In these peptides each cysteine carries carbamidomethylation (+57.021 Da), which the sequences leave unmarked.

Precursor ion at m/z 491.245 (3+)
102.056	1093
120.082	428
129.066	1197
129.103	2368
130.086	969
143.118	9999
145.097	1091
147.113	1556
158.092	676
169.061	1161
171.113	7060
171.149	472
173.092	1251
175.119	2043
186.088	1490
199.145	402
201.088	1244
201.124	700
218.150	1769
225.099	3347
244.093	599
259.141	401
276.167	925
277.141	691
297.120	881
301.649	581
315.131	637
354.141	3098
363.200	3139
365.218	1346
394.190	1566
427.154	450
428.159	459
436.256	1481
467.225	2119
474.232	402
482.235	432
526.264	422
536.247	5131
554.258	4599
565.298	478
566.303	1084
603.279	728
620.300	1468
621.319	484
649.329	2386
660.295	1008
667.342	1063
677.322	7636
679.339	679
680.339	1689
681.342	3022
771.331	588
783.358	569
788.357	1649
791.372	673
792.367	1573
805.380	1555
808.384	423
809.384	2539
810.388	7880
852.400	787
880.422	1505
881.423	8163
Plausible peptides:
* SHELSIQGQESTR (confidence 99%)
Mods: none | Elemental formula: C59H98N20O24 | Calculated mass: 1470.7063 Da | Share of listed intensity explained: 41% | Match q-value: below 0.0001 | Protein: Type I secretion outer membrane protein, TolC family (Pden_2727, A1B5L7) | Residues: 280-292 | Taxon: Paracoccus denitrificans | Precursor neutral mass: 1470.713 Da | Order taken from the database: S1-H2, Q9-E10
Fragment ions: 175.119 = y1; 276.167 = y2; 363.200 = y3; 620.300 = y5; 677.322 = y6; 805.380 = y7; 225.099 = b2; 354.141 = b3; 467.225 = b4; 554.258 = b5; 667.342 = b6; 158.092 = y1-17; 259.141 = y2-17; 474.232 = y4-18; 603.279 = y5-17; 301.649 = y5-18(2+); 660.295 = y6-17; 788.357 = y7-17; 394.190 = y7-18(2+); 536.247 = b5-18; 649.329 = b6-18; 482.235 = b9-17(2+); 526.264 = a5; 297.120 = int GQE-18; 315.131 = int GQE; 102.056 = Imm-E
Apparently also in the isolation window: VAENEAFAK/2 at m/z 489.75, with 147.113 = y1; 171.113 = b2; 218.150 = y2; 365.218 = y3; 436.256 = y4; 565.298 = y5; 679.339 = y6; 808.384 = y7

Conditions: In terms of species, the sample is from Paracoccus denitrificans PD1222. Mid-exponential cells in minimal medium with succinate or glycolate; SDS lysis with heat and sonication, TCEP reduction, iodoacetamide alkylation, SP3 cleanup, trypsin digestion, C18 desalting; LC-MS/MS on Q Exactive. Digestion protease: trypsin. The measurements were made on Q Exactive.